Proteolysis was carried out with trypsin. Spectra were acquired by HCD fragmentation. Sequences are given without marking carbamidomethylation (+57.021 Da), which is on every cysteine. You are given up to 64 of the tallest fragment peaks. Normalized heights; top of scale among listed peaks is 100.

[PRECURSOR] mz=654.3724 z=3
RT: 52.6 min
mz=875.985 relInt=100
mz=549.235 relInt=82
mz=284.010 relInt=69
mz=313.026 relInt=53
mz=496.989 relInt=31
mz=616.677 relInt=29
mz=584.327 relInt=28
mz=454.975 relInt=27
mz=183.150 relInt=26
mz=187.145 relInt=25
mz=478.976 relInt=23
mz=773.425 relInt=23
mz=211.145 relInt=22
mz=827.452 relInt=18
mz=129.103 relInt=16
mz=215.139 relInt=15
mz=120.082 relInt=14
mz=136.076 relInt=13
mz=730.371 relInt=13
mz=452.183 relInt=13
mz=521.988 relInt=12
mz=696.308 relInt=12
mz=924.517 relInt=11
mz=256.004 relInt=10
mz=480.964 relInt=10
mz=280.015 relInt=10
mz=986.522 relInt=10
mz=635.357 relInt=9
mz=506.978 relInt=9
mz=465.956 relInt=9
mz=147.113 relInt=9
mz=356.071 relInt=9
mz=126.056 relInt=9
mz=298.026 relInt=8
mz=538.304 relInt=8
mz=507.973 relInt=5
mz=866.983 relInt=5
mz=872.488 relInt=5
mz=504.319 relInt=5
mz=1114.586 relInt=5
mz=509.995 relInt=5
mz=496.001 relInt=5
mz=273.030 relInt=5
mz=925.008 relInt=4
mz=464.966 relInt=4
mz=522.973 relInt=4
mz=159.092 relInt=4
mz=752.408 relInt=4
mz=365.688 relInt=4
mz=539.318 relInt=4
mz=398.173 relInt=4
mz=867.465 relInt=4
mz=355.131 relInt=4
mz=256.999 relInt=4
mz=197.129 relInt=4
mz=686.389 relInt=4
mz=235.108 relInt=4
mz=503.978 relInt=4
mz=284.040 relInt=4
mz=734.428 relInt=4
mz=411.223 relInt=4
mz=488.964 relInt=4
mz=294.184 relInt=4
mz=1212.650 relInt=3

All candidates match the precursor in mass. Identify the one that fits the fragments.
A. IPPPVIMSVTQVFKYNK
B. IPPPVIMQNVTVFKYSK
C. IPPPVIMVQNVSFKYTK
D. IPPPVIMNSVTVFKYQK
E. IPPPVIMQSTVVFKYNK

Answer: C

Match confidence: 99%
Ion assignments: y15++ (875.985), y16+++ (616.677), y15+++ (584.327), a2 (183.150), y6 (773.425), b2 (211.145), y14++ (827.452), y1-H2O (129.103), imm(F) (120.082), imm(Y) (136.076), y16++ (924.517), y8 (986.522), internal-PPPVIM (635.357), y1 (147.113), internal-PPVIM (538.304), y15-H2O++ (866.983), y7 (872.488), b5 (504.319), y9 (1114.586), y4 (539.318), y15-NH3++ (867.465), y5 (686.389), y3 (411.223), internal-PPV (294.184)